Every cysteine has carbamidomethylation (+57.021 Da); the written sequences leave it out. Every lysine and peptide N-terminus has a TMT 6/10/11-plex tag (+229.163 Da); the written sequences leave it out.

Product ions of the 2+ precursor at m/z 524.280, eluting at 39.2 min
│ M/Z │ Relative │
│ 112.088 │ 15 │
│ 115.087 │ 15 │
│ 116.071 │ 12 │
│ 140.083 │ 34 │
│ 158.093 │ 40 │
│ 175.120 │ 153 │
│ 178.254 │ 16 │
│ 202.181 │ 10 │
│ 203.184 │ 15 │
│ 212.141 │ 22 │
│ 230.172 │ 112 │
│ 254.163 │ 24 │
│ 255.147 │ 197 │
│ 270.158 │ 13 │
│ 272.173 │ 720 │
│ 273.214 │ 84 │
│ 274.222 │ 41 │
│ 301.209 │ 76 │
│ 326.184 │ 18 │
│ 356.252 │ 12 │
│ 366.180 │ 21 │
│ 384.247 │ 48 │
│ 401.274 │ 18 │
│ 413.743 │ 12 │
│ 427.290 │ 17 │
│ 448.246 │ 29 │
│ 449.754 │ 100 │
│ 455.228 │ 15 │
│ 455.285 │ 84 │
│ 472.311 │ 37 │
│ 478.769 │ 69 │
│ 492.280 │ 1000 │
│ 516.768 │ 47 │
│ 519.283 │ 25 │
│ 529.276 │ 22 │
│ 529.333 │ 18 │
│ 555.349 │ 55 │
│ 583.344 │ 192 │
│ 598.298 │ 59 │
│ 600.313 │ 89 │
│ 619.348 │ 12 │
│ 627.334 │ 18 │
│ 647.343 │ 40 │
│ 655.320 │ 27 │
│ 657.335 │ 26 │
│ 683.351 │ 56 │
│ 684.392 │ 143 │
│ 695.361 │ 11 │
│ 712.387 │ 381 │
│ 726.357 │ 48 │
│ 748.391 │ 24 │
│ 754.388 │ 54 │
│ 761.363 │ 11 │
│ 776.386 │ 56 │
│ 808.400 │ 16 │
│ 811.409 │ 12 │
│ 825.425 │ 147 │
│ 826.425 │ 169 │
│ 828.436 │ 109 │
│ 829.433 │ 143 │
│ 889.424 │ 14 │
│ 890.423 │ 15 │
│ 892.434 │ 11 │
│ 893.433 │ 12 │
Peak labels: Imm-R-NH3 = 112.088, y1-NH3 = 158.093, y1 = 175.120, tag ion = 230.172, y2-H2O = 254.163, y2-NH3 = 255.147, y2 = 272.173, a1 = 273.214, b1 = 301.209, b2-CH4SO = 384.247, b2 = 448.246, b3-CH4SO = 455.285, prec-CH4SO 2+ = 492.280, b3 = 519.283, y4 = 529.276, b4-CH4SO = 583.344, y5 = 600.313, a4 = 619.348, b4 = 647.343, y6-CH4SO = 683.351, b5-CH4SO = 712.387, a5 = 748.391, b5 = 776.386
Peptide: AM(ox)AQEPR (confident, 99%)
Molecular formula: C40[13C]4H75N12[15N]O14S
Calculated monoisotopic mass: 1046.5382 Da
Intensity explained: 68%
Bonds covered: 6 of 6
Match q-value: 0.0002
Taxon: Desulfitobacterium hafniense
Observed mass: 1046.545 Da
Residues the ladder does not order: none

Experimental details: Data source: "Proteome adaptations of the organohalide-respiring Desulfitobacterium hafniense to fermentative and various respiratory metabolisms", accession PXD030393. Species: Desulfitobacterium hafniense DCB-2. Conditions of this sample: strain: DCB-2; material: cells; extract: OFF-Gel peptide fraction; fraction: 07. Digested with trypsin. For these measurements the instrument was Orbitrap Fusion Lumos and fragmentation was done by HCD.